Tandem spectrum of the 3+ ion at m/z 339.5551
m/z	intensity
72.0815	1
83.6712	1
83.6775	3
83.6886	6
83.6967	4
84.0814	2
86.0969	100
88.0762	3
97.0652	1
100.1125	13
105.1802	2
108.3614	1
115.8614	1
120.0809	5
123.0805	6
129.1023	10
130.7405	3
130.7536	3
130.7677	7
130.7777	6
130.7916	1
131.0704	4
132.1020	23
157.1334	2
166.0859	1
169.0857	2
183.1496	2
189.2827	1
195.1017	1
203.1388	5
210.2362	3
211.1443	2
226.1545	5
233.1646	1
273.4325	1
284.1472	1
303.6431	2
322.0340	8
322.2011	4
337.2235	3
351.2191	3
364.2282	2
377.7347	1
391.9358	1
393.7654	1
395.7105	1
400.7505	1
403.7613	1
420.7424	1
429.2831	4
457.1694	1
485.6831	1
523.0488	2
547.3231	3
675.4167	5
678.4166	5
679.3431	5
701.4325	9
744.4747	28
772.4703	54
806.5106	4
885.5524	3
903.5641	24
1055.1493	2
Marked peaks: 84.08 = immonium K-NH3 | 86.10 = immonium L/I | 120.08 = immonium F | 132.10 = y1 | 183.15 = a2 | 203.14 = y2 | 211.14 = b2 | 226.15 = internal PK | 351.22 = b6^2+ | 403.76 = y7^2+ | 678.42 = y6 | 701.43 = b6 | 806.51 = y7 | 885.55 = b8 | 903.56 = y8
ID: IPKSKFLAL
Conf.: firm
Mods: none; Calculated mass: 1015.6430 Da; Share of listed intensity explained: 47%; Cleavages seen: 6 of 8; Source protein: Protein 4.1 (EPB41, P11171); Measured neutral mass: 1015.643 Da

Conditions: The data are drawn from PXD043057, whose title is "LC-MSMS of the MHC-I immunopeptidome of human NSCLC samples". In terms of species, the sample is from Homo sapiens. The sample: material: lung tumor tissue; clinical group: non-small cell lung carcinoma; extract: MHC class I immunoprecipitation (W6/32), eluted peptides. No protease step here; the peptides were measured undigested. Acquisition instrument: orbitrap.